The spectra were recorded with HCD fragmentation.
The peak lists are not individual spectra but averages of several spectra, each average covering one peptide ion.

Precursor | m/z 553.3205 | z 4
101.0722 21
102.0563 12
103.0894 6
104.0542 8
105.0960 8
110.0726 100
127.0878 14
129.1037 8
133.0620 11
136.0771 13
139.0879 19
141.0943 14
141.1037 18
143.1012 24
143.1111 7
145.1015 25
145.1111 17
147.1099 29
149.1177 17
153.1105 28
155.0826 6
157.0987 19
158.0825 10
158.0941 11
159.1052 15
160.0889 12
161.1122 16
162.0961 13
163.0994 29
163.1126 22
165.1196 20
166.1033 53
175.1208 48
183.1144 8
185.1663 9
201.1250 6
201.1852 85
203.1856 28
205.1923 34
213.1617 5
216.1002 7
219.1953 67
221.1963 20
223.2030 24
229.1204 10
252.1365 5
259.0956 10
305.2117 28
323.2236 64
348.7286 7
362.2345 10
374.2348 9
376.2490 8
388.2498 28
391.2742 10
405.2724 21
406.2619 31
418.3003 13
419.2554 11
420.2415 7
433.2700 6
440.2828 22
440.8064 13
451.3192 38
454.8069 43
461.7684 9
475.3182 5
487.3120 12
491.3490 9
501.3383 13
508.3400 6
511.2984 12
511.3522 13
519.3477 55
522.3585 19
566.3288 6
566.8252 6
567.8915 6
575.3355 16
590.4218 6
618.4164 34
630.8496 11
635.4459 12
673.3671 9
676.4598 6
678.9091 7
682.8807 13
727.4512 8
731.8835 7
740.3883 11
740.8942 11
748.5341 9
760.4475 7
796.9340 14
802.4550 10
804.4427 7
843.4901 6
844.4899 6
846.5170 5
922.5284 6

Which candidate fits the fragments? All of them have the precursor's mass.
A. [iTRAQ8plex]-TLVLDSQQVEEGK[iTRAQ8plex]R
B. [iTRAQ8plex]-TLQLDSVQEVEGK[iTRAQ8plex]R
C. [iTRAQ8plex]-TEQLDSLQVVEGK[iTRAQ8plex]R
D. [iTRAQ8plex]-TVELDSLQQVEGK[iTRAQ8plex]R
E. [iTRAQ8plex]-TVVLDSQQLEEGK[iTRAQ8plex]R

Choice A, [iTRAQ8plex]-TLVLDSQQVEEGK[iTRAQ8plex]R. Count the b and y ions that match: 12 for A, 5 for B, 2 for C, 2 for D and 4 for E.

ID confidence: high, 99%
Annotated peaks:
m/z 519.3477: b2
m/z 175.1208: y1
m/z 618.4164: b3
m/z 406.2619: b1
m/z 388.2498: y4-H2O^2
m/z 305.2117: intact tag
m/z 101.0722: immonium Q
m/z 575.3355: y7^2
m/z 796.9340: y11^2
m/z 501.3383: b2-H2O
m/z 682.8807: y9^2
m/z 511.2984: y6^2
m/z 102.0563: immonium E
m/z 158.0941: y1-NH3
m/z 740.8942: y10^2 13C
m/z 630.8496: y8-NH3^2
m/z 740.3883: y10^2
m/z 491.3490: a2
m/z 461.7684: y5^2
m/z 731.8835: y10-NH3^2
m/z 590.4218: a3
m/z 922.5284: y5
m/z 566.8252: y7-NH3^2
m/z 566.3288: y7-H2O^2
m/z 846.5170: b5